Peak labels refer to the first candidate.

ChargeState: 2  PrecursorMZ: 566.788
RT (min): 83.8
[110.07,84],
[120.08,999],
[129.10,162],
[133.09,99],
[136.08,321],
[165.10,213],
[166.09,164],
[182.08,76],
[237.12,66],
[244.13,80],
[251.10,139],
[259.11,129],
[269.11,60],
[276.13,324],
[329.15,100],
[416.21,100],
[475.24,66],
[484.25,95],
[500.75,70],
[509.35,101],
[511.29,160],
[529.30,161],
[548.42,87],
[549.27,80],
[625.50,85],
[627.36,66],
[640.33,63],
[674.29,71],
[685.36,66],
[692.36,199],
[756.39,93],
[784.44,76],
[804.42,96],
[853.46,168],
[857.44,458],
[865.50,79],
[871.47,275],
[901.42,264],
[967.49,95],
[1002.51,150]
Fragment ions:
166.09,y1 +F
329.15,y2 +Y
685.36,y5 +DKL
756.39,y6 +A
857.44,y7 +T
276.13,b2 +FQ
804.42,b7
967.49,b8 +Y
484.25,b8^2+
259.11,b2-17
475.24,b8-18^2+
244.13,internal DK
416.21,internal TADK
120.08,imm(F)
136.08,imm(Y)
Best hit: FQTADKLYF 99%
Modifications: none; Elemental formula: C55H77N11O15; Calculated mass: 1131.5601 Da; From protein: Serine/threonine-protein kinase Sgk1 (SGK1, O00141); Protein positions: 166-174; Neutral mass: 1131.561 Da; Residues whose order the peaks leave open: F1-Q2, D5-L7
Likely co-fragmented peptide: KPIAVGSMSML (2+), giving b5 509.35, b8 784.44, b9 871.47, b10 1002.51

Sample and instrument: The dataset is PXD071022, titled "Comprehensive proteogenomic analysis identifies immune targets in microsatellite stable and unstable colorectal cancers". The sample was taken from Homo sapiens. The sample: material: primary tumor tissue (colon); clinical group: mucinous adenocarcinoma; extract: HLA class I peptides (W6/32 immunoprecipitation). Note that the peptides were measured with no protease digestion. Run on Orbitrap Ascend.